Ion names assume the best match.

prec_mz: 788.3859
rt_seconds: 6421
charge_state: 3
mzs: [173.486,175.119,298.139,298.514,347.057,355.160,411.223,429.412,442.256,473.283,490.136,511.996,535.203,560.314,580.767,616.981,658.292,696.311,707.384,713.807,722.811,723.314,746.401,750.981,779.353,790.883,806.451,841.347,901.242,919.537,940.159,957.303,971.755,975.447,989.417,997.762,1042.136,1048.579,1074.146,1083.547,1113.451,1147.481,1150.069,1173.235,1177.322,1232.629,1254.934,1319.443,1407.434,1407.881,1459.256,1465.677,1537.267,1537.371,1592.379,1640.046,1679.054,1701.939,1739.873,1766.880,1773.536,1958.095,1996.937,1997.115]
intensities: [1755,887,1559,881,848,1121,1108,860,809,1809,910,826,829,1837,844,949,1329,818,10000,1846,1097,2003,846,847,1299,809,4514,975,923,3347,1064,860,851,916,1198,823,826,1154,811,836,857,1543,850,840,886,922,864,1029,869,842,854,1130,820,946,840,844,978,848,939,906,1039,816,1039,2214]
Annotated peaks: 175.119: y1; 298.139: PAE internal; 355.160: GPAE internal; 411.223: PAEL internal; 473.283: y4; 560.314: y5; 658.292: b12^2+; 707.384: y6; 713.807: b13-H2O^2+; 722.811: b13^2+; 779.353: b14^2+; 806.451: y7; 841.347: b7-NH3; 919.537: y8; 989.417: b8; 1048.579: y9; 1147.481: b10
Top candidate: QSDNHIYMTGPAELVFSGQLR
Estimated confidence: 0.90
Modified residues: none
Precursor mass error: -0.7 ppm
Intensity explained: 45%
Cleavages seen: 9 of 20
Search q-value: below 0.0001
Neutral mass: 2362.136 Da

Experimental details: The sample comes from Chlamydomonas reinhardtii. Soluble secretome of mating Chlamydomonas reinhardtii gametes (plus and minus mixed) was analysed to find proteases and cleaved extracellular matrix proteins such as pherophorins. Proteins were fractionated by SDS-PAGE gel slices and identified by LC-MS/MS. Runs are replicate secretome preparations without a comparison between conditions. Experimental condition: material: soluble secretome of mating gametes; extract: SDS-PAGE gel slice, tryptic digest. The digest was prepared with trypsin. Acquired on Orbitrap Fusion.